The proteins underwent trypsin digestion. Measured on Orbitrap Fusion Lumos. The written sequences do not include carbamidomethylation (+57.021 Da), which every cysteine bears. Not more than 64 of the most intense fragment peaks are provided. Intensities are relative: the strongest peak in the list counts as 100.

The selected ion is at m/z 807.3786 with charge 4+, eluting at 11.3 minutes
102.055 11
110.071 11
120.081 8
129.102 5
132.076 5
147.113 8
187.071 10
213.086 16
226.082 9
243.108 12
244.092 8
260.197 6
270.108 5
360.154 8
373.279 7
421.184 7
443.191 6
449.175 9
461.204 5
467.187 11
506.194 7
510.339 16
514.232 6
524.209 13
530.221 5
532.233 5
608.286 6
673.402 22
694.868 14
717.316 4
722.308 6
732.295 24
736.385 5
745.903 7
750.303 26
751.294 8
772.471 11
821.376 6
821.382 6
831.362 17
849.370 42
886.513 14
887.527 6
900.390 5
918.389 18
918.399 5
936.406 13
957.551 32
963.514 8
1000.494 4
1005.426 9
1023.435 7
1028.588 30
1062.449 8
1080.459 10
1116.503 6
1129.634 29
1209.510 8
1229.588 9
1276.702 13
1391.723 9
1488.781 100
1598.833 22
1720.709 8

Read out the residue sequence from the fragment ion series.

The precursor m/z of 807.3786 at charge 4+ translates to a neutral mass of 3225.485 Da.

Series: y; read from: C-terminus; start: water plus a proton (19.018):
y1 147.113: +128.095 = K
y2 260.197: +113.084 = L/I
y3 373.279: +113.082 = L/I
y4 510.339: +137.060 = H
y5 673.402: +163.063 = Y
y6 772.471: +99.069 = V
y7 886.513: +114.042 = N
y8 957.551: +71.038 = A
y9 1028.588: +71.037 = A
y10 1129.634: +101.046 = T
y11 1276.702: +147.068 = F
y12 1391.723: +115.021 = D
y13 1488.781: +97.058 = P
MH+ exceeds the last y ion by 1737.71, corresponding to an open gap

The b ions, taken from the N-terminus, build up from a proton (1.007):
b(n) 467.187: +466.180 = an open gap
b(n) 524.209: +57.022 = G
b(n) 750.303: +226.094 = a gap that could be E + P
b(n) 849.370: +99.067 = V
b(n) 936.406: +87.036 = S
b(n) 1023.435: +87.029 = S
b(n) 1080.459: +57.024 = G
b(n) 1209.510: +129.051 = E

The complement of y 1488.781 lies 529.21 from b 1209.510: an open gap

Combined: {466.180}G{226.094}VSSGE{529.21}PDFTAANVYHLLK. These steps give only the mass of each gap. Mass does not tell L from I, so L stands for either.

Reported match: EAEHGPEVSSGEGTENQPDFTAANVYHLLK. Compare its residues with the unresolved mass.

EAEH accounts for the 466.180 gap (calc. 466.181).
PE accounts for the 226.094 gap (calc. 226.095).
GTENQ accounts for the 529.21 gap (calc. 529.213).
Its calculated mass is 3225.485 Da, and the precursor gives 3225.485.

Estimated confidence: 99%
Fragment matches:
  1488.781 y13
  849.370 b8
  957.551 y8
  1028.588 y9
  1129.634 y10
  750.303 b7
  732.295 b7-H2O
  673.402 y5
  1598.833 y14-H2O
  918.389 b18^2+
  831.362 b8-H2O
  510.339 y4
  213.086 PD internal
  886.513 y7
  936.406 b9
  524.209 b5
  1276.702 y11
  243.108 NQ internal
  772.471 y6
  467.187 b4
  110.071 imm(H)
  102.055 a1
  187.071 GE internal
  1080.459 b11
  226.082 EN-H2O internal
  1005.426 b10-H2O
  449.175 b4-H2O
  1391.723 y12
  244.092 EN internal
  1209.510 b12
  1062.449 b11-H2O
  1720.709 b17-H2O
  120.081 imm(F)
  147.113 y1
  360.154 PDF internal
  506.194 b5-H2O
  421.184 EHGP internal
  373.279 y3
  1023.435 b10
  821.376 a8
  260.197 y2
  722.308 a7
  736.385 y13-NH3^2+
  129.102 y1-H2O
  918.399 b9-H2O
  461.204 PDFT internal
  1000.494 y18-H2O^2+